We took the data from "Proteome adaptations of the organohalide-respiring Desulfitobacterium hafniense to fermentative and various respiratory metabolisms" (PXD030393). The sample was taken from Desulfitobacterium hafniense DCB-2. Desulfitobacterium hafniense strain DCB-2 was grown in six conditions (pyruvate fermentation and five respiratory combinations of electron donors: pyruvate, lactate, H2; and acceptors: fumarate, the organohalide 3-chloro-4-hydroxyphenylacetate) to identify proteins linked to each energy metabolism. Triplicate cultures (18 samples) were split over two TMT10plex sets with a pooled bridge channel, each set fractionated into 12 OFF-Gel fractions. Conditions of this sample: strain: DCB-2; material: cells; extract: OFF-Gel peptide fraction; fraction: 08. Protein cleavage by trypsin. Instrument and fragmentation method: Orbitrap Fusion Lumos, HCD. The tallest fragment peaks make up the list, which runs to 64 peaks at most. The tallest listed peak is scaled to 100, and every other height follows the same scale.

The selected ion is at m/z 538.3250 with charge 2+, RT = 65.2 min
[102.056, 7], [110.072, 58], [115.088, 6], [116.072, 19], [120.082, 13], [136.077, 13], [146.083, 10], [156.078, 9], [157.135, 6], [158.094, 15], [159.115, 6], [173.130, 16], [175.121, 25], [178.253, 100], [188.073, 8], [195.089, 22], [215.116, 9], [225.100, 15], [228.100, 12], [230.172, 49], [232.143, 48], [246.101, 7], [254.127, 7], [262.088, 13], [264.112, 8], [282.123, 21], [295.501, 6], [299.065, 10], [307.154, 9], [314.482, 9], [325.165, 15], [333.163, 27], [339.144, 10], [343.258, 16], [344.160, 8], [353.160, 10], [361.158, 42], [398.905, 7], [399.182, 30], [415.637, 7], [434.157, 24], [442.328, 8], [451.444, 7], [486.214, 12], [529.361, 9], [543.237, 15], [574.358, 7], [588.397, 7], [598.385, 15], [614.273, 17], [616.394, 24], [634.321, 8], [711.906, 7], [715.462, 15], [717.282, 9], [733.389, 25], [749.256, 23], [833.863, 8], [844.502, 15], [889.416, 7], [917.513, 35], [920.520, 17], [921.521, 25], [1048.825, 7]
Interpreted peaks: 175.121 is y1 +R, 232.143 is y2 +G, 634.321 is y6, 733.389 is y7 +V, 343.258 is b1 +[TMT6plex]-I, 442.328 is b2 +V, 529.361 is b3 +S, 616.394 is b4 +S, 715.462 is b5 +V, 844.502 is b6 +E, 158.094 is y1-NH3, 215.116 is y2-NH3, 344.160 is y3-NH3, 598.385 is b4-H2O, 588.397 is a4, 102.056 is immonium E, 230.172 is cleaved tag
Proposed sequence: [TMT6plex]-IVSSVEGR (prob. 99%)
Explained intensity: 28%; Bond coverage: 7 of 7; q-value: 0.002; Neutral mass: 1074.635 Da; Order taken from the database: none